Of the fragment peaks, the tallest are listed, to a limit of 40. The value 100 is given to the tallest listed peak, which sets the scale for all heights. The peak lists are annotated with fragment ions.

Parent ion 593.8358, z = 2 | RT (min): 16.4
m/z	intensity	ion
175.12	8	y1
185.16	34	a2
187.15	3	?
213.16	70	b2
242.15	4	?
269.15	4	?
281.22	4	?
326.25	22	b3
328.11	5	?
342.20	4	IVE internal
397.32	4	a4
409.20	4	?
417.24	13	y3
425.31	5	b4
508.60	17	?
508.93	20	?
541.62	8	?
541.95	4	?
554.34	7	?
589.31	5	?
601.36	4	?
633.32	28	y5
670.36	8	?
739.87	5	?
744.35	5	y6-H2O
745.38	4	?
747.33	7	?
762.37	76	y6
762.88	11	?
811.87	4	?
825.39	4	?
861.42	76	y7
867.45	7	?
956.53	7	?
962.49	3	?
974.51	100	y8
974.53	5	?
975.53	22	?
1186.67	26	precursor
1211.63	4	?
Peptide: LVIVESELER 99%
Calculated mass: 1185.6605 Da
Precursor error: -2.9 ppm
Intensity explained: 72%
Cleavages seen: 6 of 9
Taxon: Dicentrarchus labrax
Precursor neutral mass: 1185.657 Da

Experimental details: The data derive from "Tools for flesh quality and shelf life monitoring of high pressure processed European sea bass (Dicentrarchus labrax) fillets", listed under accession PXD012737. The sample derives from Dicentrarchus labrax. Sample conditions: run type: pooled QC. The sample was digested using trypsin. Measurements were performed with TripleTOF 5600 as the instrument.